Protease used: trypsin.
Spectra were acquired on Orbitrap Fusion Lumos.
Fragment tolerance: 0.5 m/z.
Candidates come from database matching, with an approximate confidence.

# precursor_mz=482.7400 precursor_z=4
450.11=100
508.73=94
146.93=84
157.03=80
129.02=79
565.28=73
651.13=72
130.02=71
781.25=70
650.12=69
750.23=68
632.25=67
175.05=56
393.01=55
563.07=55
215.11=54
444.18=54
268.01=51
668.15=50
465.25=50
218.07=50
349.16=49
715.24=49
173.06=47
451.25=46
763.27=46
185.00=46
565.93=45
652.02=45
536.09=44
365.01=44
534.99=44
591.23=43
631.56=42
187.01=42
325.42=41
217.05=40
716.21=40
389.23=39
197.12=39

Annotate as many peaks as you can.
129.02 (y1-H2O); 146.93 (y1); 187.01 (b2); 218.07 (y2); 349.16 (y3); 450.11 (y12^3+ or b5-H2O); 508.73 (y9^2+); 563.07 (b11^2+ or b6-H2O); 565.28 (y10^2+); 591.23 (y5); 668.15 (b7)

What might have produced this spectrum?
EGSHGLSMLGRPDIEMAK [confident, 99%]

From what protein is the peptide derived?
Nebulin (NEB, P20929), residues 7468 to 7485.

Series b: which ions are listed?
b2 and b7.

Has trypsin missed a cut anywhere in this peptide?
No site was missed.

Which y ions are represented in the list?
y1, y2, y3, y5, y9 and y10.